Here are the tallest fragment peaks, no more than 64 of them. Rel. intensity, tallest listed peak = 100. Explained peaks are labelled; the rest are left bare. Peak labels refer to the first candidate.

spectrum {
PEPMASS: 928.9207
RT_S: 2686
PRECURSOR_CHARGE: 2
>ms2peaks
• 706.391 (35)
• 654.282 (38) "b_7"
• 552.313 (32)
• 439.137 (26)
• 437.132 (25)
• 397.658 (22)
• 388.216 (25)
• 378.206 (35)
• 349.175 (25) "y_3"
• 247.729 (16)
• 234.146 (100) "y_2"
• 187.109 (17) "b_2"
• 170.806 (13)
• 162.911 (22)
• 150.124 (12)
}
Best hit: VSTGGHDLASGEFSYDSK (60%); anything else (40%)

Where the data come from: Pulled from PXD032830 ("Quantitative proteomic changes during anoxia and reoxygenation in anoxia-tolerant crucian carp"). The sample: organism: Carassius carassius. Enzyme used for proteolysis: trypsin. Which instrument? Q Exactive.